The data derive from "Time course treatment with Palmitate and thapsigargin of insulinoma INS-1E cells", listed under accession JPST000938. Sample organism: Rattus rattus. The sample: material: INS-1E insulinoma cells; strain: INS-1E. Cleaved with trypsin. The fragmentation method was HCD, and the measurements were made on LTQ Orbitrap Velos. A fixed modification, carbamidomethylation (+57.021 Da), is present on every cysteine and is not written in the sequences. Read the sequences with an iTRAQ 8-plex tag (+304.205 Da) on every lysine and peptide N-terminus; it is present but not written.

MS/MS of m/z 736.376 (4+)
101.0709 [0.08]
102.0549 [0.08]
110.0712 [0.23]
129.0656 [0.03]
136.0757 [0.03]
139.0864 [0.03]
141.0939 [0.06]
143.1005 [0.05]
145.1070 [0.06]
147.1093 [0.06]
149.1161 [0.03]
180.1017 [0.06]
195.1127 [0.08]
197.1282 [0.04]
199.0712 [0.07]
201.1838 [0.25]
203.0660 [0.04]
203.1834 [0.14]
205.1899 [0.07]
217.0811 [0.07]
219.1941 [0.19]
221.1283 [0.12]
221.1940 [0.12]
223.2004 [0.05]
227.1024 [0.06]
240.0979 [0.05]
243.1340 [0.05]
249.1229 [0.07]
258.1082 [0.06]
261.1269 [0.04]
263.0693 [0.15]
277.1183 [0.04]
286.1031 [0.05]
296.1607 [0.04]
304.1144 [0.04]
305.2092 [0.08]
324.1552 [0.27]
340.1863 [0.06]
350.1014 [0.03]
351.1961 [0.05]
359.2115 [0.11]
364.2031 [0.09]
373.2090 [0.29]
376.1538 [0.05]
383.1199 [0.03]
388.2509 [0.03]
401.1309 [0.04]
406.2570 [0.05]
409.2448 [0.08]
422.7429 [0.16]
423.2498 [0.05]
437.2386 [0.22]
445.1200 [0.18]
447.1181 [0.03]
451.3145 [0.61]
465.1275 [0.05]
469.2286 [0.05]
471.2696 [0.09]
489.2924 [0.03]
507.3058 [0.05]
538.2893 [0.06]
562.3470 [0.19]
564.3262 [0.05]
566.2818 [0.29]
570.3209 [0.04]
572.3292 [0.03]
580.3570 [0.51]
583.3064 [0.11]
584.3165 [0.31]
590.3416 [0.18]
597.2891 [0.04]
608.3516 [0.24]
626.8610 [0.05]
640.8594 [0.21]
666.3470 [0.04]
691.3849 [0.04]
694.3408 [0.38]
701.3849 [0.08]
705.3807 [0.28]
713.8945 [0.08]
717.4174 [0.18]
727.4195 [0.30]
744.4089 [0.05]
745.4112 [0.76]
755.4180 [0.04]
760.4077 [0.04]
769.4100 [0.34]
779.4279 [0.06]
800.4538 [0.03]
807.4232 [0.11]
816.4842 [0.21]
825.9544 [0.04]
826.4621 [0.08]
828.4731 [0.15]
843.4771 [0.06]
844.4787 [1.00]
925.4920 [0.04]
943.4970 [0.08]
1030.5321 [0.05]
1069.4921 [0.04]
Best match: TTTHVPPELEQIM[+15.9949]DSDTFEK 99%
PTMs: oxidation on M13; Molecular formula: C114[13C]14H204N30[15N]2O44S; Calculated mass: 2941.4840 Da; Explained intensity: 77%; Protein: CAAX prenyl protease (Zmpste24, A6IS04); Residues whose order the peaks leave open: P7-E8, M13-D14
Peak annotations:
mz,ion
451.31,y1
580.36,y2
727.42,y3
828.47,y4
943.50,y5
1030.53,y6
406.26,b1
507.31,b2
608.35,b3
745.41,b4
373.21,b4++
844.48,b5
422.74,b5++
471.27,b6++
584.32,b8++
640.86,b9++
705.38,b10++
769.41,b11++
825.95,b12++
562.35,y2-H2O
925.49,y5-H2O
694.34,y9-H2O++
489.29,b2-H2O
590.34,b3-H2O
364.20,b4-H2O++
826.46,b5-H2O
760.41,b11-H2O++
717.42,a4
816.48,a5
195.11,int. PP
197.13,int. VP
199.07,int. DT-H2O
203.07,int. DS
217.08,int. DT
221.13,int. TF-CO
227.10,int. PE
240.10,int. EQ-H2O
243.13,int. EL
249.12,int. TF
258.11,int. EQ
261.13,int. IM[+15.9949]
263.07,int. M[+15.9949]D
277.12,int. FE
286.10,int. SDT-H2O
304.11,int. SDT
324.16,int. PPE
340.19,int. PEL
350.10,int. M[+15.9949]DS
376.15,int. IM[+15.9949]D
437.24,int. PPEL
465.13,int. M[+15.9949]DSD
469.23,int. PELE
566.28,int. PPELE
597.29,int. PELEQ
101.07,Imm-Q
102.05,Imm-E
110.07,Imm-H
305.21,intact tag
423.25,b5++ isotope